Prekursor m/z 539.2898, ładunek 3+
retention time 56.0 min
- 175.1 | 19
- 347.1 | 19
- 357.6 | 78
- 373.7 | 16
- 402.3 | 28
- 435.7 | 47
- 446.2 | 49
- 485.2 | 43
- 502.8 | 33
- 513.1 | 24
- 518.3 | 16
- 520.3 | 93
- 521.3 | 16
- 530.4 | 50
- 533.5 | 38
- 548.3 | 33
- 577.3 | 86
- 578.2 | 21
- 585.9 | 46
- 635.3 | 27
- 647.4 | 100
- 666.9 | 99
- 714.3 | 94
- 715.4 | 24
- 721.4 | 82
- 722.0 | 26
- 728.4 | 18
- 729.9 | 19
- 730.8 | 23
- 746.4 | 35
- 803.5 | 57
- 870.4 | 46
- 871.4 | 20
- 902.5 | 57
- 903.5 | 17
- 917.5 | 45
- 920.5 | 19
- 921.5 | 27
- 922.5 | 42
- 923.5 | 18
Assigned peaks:
175.1 y1
347.1 y3
446.2 y4
577.3 y5
714.3 y6
357.6 y6^2
870.4 y8
435.7 y8^2
485.2 y9^2
548.3 b3
647.4 b4
746.4 b5
373.7 b5^2
803.5 b6
402.3 b6^2
902.5 b7
585.9 b9^2
635.3 b10^2
721.4 b12^2
728.4 b5-18
520.3 a3 or b8^2
533.5 precursor-18^3
578.2 y5 iso1
715.4 y6 iso1
871.4 y8 iso1
903.5 b7 iso1
Peptide candidates:
  (+304.21)-DGAVVGVHMVGDR [0.99]
Modified residues: a TMTpro tag on the N-terminus; Elemental formula: C62[13C]7H115N19[15N]2O21S; Calculated monoisotopic mass: 1614.8473 Da; Bond coverage: 9 of 12; Order not shown by the fragments: D1-A3, G11-D12

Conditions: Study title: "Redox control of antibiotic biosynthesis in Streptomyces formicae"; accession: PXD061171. Sample species: Streptomyces formicae. Recorded for this sample: material: whole-cell biomass; medium: SFM agar; time: 5 days growth. The protease here was trypsin. Spectra were acquired by CID fragmentation; the instrument was Orbitrap Eclipse. Fragment masses are of low resolution, good to about 0.5 m/z.